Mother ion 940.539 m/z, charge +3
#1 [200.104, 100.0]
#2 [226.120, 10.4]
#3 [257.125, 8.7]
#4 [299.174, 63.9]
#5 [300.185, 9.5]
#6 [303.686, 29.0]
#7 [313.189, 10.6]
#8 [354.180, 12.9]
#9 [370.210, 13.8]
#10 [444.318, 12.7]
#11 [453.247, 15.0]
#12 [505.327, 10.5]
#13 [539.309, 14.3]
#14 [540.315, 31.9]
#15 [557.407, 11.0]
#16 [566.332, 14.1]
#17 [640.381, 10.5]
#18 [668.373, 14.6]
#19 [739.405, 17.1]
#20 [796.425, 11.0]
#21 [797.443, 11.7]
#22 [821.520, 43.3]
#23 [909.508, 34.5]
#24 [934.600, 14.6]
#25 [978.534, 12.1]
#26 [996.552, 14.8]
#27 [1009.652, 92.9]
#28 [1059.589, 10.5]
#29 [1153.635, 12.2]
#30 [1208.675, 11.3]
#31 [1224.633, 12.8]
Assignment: AQVLQQAGISVLAQANSMPQQVLK(+14.02)LLG, probability 0.35
Fragment ions: [(200.10, "b2"), (226.12, "internal PQ"), (257.13, "internal QQ"), (299.17, "b3"), (313.19, "internal LAQ"), (354.18, "internal PQQ"), (370.21, "internal LQQ"), (444.32, "y4"), (453.25, "internal PQQV"), (505.33, "y9 2+"), (540.32, "b5"), (557.41, "y5"), (566.33, "internal PQQVL"), (640.38, "a6"), (668.37, "b6"), (739.41, "b7"), (796.43, "b8"), (797.44, "y15-H2O 2+"), (909.51, "b9"), (978.53, "b10-H2O"), (996.55, "b10"), (1009.65, "y9")]

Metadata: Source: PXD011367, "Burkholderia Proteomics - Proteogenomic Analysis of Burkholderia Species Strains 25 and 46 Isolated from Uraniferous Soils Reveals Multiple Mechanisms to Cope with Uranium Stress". The sample was taken from Burkholderia sp. H5.7(2011). Sample details: strain: SRS-46; genome: SAMN08567954; material: cells; treatment: untreated (no uranium); dose: 0 µM uranium; time: 1 day; medium: 4 M medium with 0.04% yeast extract. Proteins were cut into peptides with trypsin. Which instrument? Q Exactive.